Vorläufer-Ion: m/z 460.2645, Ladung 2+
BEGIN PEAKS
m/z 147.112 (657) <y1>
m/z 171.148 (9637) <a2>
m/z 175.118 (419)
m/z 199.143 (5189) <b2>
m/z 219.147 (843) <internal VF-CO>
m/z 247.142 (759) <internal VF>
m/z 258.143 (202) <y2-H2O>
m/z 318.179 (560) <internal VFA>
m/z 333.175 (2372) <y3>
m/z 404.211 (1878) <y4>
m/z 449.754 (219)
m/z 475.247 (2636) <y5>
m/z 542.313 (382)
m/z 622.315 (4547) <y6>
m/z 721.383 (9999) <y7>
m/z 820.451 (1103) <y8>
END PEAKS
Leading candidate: VVVFAAGEK - very strong, 99%
Mods: none
Theoretical neutral mass: 918.5175 Da
Share of listed intensity explained: 98%
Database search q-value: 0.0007
Neutral mass: 918.514 Da

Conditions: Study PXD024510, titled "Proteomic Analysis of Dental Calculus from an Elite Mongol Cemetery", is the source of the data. Sample conditions: organism: Homo sapiens; material: dental calculus (archaeological); extract: SP3 protein extraction, trypsin digest. The protease here was trypsin. Instrument for these spectra: Q Exactive.